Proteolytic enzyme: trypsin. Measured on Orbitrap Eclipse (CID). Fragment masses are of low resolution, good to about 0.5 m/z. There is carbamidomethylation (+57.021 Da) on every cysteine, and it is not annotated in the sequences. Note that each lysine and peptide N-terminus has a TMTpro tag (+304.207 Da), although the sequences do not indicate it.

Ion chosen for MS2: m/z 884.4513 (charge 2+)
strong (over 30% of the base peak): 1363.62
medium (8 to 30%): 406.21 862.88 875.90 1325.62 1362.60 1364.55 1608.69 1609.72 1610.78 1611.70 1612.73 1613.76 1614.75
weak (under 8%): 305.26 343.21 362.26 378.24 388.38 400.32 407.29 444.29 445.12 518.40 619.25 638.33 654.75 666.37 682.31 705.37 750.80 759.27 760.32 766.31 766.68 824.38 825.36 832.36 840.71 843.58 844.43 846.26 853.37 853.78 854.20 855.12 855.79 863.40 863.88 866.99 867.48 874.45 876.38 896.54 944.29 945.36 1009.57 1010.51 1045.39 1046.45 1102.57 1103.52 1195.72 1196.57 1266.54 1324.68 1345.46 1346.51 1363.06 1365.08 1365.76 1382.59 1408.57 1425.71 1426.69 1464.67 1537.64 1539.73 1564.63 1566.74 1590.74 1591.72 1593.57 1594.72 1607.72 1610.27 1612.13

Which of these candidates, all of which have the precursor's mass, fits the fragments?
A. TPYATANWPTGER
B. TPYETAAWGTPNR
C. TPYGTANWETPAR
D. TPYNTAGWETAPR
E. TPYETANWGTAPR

Answer: C

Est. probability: 99%
Assignments: a1 at 378.24 | b1 at 406.21 | b1 iso1 at 407.29 | y4 at 444.29 | b3 at 666.37 | y6 at 759.27 | b5 at 824.38 | b5 iso1 at 825.36 | b7 at 1009.57 | y10 at 1102.57 | b9 at 1324.68 | y12 at 1362.60